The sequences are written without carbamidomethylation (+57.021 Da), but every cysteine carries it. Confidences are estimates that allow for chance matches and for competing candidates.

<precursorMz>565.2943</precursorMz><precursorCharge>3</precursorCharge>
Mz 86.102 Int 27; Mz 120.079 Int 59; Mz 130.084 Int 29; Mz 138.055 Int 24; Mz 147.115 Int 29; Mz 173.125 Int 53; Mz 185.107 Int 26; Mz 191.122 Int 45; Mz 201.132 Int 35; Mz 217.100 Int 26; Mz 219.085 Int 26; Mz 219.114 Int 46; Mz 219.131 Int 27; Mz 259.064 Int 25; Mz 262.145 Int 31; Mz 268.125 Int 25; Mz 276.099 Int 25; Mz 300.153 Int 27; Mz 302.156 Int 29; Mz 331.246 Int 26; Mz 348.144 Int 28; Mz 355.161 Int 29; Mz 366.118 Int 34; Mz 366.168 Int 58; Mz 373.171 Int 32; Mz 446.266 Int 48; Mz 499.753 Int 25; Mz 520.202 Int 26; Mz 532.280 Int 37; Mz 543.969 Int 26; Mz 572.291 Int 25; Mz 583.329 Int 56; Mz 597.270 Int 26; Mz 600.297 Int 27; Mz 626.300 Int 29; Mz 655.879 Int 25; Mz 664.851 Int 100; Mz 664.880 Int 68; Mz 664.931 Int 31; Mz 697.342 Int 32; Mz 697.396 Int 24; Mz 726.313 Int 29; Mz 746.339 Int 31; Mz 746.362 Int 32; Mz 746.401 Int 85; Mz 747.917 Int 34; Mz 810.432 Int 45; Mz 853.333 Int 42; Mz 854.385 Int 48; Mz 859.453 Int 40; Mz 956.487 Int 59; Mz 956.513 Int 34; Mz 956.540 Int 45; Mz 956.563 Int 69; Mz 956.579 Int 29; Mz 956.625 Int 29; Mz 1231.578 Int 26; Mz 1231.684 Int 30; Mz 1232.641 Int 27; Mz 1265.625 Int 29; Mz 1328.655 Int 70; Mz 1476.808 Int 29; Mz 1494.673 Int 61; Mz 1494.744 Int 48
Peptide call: FAM(ox)PSSTPLYHDAIK
How sure: 0.99
Lower-ranked matches: none
PTMs: oxidation on M3; Calculated mass: 1692.8181 Da; Explained intensity: 36%; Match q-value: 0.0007; Precursor neutral mass: 1692.861 Da; Order not fixed by the main ion series: F1-A2, S5-T7, A13-I14
Peaks accounted for: 664.851 (y12^2) | 746.401 (y6) | 1328.655 (y12) | 120.079 (immonium F) | 583.329 (y5) | 446.266 (y4) | 219.114 (b2) | 191.122 (a2) | 859.453 (y7) | 956.513 (y8) | 373.171 (PSST internal) | 697.342 (PLYHDA internal) | 1231.684 (y11) | 130.084 (y1-NH3) | 147.115 (y1) | 302.156 (b3-CH4SO) | 626.300 (PLYHD internal) | 348.144 (b3-H2O) | 300.153 (DAI internal) | 331.246 (y3)

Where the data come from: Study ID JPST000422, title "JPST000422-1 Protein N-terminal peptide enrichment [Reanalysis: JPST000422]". The proteins were cleaved with trypsin. Spectra from Orbitrap Fusion Lumos.